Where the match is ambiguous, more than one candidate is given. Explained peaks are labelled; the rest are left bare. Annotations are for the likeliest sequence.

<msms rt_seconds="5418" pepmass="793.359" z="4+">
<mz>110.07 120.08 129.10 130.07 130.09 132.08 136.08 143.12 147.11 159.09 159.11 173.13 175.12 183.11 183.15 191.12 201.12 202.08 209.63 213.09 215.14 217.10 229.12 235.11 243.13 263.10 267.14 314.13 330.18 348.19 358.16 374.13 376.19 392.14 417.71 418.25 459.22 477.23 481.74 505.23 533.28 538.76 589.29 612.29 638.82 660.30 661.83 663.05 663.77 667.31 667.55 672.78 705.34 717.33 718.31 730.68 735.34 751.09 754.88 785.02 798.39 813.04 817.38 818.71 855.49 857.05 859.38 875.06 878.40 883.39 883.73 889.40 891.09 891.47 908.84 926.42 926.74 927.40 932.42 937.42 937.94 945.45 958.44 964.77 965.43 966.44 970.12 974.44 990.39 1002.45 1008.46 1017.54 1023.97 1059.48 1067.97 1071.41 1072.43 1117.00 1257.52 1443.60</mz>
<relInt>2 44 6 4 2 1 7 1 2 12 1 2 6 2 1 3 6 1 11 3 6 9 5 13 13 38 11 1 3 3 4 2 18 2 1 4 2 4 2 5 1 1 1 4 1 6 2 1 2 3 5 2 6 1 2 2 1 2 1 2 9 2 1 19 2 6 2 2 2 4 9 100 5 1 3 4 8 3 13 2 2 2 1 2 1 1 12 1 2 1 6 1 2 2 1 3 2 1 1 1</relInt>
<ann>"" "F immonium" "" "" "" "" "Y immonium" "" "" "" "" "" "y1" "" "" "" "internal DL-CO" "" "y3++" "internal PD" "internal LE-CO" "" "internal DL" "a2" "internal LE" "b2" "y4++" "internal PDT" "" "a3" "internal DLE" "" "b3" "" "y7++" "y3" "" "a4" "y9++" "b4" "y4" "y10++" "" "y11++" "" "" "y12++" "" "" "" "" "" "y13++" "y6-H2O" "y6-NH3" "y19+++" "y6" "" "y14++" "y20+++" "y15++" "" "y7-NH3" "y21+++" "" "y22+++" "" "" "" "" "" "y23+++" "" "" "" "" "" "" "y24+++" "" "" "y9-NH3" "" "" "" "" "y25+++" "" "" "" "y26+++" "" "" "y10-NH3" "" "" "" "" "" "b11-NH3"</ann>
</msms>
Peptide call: FDLEPDTYC[Carbamidomethyl]RYDSVSVFNGAVSDDSRR
Estimated confidence: 99%
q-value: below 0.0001
Protein match: Procollagen C-endopeptidase enhancer 1 (PCOLCE, Q15113)
Residues: 205-231
Taxon: Homo sapiens
Neutral mass: 3169.407 Da
Order not fixed by the main ion series: C9-D12, G19-A20, S22-D23, S25-R26

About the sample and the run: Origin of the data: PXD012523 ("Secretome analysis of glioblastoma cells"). Material from Homo sapiens was analysed. The study asks which proteins glioblastoma cells secrete under hypoxia in a PERK-dependent way. Conditioned serum-free media from LN308 cells were collected after 72 h under hypoxia or normoxia, with or without the PERK inhibitor GSK2606414, and analysed by label-free shotgun proteomics. Experimental condition: strain: LN308 glioblastoma cell line; material: conditioned medium (secretome); medium: serum-free DMEM; extract: ethanol-precipitated proteins, tryptic digest. Digestion enzyme: trypsin. Acquisition details: instrument Q Exactive, fragmentation HCD.